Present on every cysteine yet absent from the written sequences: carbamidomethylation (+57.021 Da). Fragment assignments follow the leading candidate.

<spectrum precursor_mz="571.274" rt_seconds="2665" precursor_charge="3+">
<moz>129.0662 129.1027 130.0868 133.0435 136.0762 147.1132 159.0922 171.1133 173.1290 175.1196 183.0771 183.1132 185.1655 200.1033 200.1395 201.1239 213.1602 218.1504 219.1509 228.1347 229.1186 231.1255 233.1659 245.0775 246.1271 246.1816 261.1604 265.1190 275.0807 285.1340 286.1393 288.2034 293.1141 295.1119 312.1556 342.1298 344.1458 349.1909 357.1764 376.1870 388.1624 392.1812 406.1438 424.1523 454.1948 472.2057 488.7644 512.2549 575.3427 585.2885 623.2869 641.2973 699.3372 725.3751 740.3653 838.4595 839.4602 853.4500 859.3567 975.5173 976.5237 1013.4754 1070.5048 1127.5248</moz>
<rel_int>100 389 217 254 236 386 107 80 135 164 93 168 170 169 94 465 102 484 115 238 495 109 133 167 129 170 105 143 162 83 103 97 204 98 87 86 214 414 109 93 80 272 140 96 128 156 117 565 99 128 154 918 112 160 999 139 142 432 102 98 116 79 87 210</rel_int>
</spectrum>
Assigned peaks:
147.1132: y(1)
218.1504: y(2)
349.1909: y(3)
512.2549: y(4)
641.2973: y(5)
740.3653: y(6)
853.4500: y(7)
1013.4754: y(8)
1070.5048: y(9)
1127.5248: y(10)
129.0662: b(2)
228.1347: b(3)
357.1764: b(4)
472.2057: b(5)
585.2885: b(6)
699.3372: b(8)
859.3567: b(9)
129.1027: y(1)-H2O
130.0868: y(1)-NH3
201.1239: y(2)-NH3
623.2869: y(5)-H2O
454.1948: b(5)-H2O
200.1395: a(3)
171.1133: int. AV
185.1655: int. LV-CO
213.1602: int. LV
229.1186: int. VE
245.0775: int. ED
265.1190: int. EY-CO
275.0807: int. GGC
286.1393: int. DLG
293.1141: int. EY
295.1119: int. YM
344.1458: int. VED
388.1624: int. LGGC
392.1812: int. VEY
406.1438: int. EYM-H2O
424.1523: int. EYM
133.0435: imm C(cam)
136.0762: imm Y
Likeliest peptide: GAVEDLGGCLVEYMAK
Confidence in the match: high, 99%
Next best: none
Molecular formula: C73H118N18O25S2; Measured neutral mass: 1710.800 Da

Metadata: Sample source (organism): Homo sapiens. Sample details: material: lens fiber cells; extract: urea-soluble fraction. The digesting enzyme was trypsin. Tandem mass spectra were obtained on Q Exactive by means of HCD fragmentation.